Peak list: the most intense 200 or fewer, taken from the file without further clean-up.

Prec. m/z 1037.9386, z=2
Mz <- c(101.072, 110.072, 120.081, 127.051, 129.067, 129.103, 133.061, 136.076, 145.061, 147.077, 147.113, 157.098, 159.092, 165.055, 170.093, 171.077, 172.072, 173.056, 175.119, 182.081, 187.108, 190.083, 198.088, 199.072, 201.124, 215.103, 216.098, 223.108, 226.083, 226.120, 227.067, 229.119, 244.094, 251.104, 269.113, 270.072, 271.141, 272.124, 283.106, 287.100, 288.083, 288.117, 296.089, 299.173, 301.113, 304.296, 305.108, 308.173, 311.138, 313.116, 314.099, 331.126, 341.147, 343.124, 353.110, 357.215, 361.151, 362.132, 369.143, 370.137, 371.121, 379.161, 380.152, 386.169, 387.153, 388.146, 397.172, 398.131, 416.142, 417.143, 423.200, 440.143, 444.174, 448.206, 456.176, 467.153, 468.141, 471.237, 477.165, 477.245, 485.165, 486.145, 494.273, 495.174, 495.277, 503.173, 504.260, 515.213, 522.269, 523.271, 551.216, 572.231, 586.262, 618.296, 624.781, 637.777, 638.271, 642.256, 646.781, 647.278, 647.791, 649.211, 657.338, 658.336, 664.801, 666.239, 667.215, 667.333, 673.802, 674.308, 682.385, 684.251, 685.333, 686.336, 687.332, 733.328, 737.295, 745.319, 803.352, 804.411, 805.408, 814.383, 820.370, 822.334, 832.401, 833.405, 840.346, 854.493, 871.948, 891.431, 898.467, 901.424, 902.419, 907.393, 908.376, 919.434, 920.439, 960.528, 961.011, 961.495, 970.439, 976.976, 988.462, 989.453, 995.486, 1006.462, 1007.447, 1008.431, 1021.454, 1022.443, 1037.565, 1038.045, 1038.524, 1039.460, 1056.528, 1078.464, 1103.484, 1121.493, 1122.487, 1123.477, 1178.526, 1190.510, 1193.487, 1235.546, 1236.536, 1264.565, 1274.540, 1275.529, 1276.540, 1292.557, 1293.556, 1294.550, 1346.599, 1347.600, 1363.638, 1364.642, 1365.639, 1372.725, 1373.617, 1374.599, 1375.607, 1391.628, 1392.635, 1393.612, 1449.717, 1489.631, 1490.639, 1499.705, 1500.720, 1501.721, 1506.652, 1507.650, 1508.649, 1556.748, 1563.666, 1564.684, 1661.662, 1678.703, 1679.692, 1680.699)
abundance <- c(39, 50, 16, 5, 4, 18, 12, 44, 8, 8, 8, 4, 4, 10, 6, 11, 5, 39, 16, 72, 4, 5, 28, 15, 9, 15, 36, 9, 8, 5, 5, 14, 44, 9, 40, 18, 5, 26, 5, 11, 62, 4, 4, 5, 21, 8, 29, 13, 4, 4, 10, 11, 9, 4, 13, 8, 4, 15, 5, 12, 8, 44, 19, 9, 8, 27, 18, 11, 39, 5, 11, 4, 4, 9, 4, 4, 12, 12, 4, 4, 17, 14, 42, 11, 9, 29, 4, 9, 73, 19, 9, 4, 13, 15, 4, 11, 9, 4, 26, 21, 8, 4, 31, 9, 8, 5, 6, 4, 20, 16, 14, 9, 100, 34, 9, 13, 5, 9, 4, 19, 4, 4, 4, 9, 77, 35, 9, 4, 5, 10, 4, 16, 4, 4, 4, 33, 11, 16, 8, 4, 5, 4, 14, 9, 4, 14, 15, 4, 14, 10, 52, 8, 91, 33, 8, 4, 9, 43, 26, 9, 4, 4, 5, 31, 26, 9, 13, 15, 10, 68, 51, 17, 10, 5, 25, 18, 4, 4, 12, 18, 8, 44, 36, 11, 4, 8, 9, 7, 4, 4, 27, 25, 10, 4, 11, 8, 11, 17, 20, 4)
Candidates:
1. VDGLHYFSSDNGVDGDQSY, probability 99%
PTMs: none
Monoisotopic mass: 2073.8552 Da
Matched intensity: 66%
Backbone bonds with an ion: 16 of 18
Precursor neutral mass: 2073.863 Da
Termini: one end was not made by the enzyme
Residues whose order the peaks leave open: V1-D2, L4-H5
Ion assignments: y1 = 182.081, y2 = 269.113, y3 = 397.172, y6 = 684.251, y8 = 840.346, b2 = 215.103, b3 = 272.124, b5 = 522.269, b6 = 685.333, b7 = 832.401, b8 = 919.434, b9 = 1006.462, b10 = 1121.493, b11 = 1235.546, b12 = 1292.557, b12++ = 646.781, b13 = 1391.628, b14 = 1506.652, b15 = 1563.666, b16 = 1678.703, y2-H2O = 251.104, y3-H2O = 379.161, y4-NH3 = 495.174, y5-H2O = 551.216, y6-H2O = 666.239, y8-H2O = 822.334, b5-H2O = 504.260, b7-H2O = 814.383, b8-H2O = 901.424, b9-H2O = 988.462, b10-H2O = 1103.484, b12-H2O = 1274.540, b12-NH3 = 1275.529, b12-H2O++ = 637.777, b13-H2O = 1373.617, b13-NH3 = 1374.599, b14-NH3 = 1489.631, b14-NH3++ = 745.319, b16-NH3 = 1661.662, a2 = 187.108, a5 = 494.273, a6 = 657.338, a7 = 804.411, a12 = 1264.565, a13 = 1363.638, int(GV-CO) = 129.103, int(DG-CO) = 145.061, int(GV) = 157.098, int(NG) = 172.072, int(DG) = 173.056, int(QS-H2O) = 198.088, int(QS) = 216.098, int(DQ) = 244.094, int(NGV) = 271.141, int(DNG) = 287.100, int(DGD) = 288.083, int(GDQ) = 301.113, int(GLH) = 308.173, int(YF) = 311.138, int(DQS-H2O) = 313.116, int(DQS) = 331.126, int(DNGV) = 386.169, int(VDGD) = 387.153, int(GDQS) = 388.146, int(DGDQ) = 416.142, int(DGLH) = 423.200, int(GLHY) = 471.237, imm. Q = 101.072, imm. H = 110.072, imm. F = 120.081, imm. Y = 136.076, int(DGDQ) iso1 = 417.143, a5 iso1 = 495.277, b5 iso1 = 523.271, b12++ iso1 = 647.278, a6 iso1 = 658.336, b6 iso1 = 686.336, a7 iso1 = 805.408, b7 iso1 = 833.405, b8 iso1 = 920.439, b10 iso1 = 1122.487, b12-NH3 iso1 = 1276.540, b12 iso1 = 1293.556, b12 iso2 = 1294.550, a13 iso1 = 1364.642, a13 iso2 = 1365.639, b13-NH3 iso1 = 1375.607, b13 iso1 = 1392.635, b14-NH3 iso1 = 1490.639, b14 iso1 = 1507.650, b14 iso2 = 1508.649, b16 iso1 = 1679.692, b16 iso2 = 1680.699

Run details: The proteins were cleaved with trypsin. Instrument used: Q Exactive.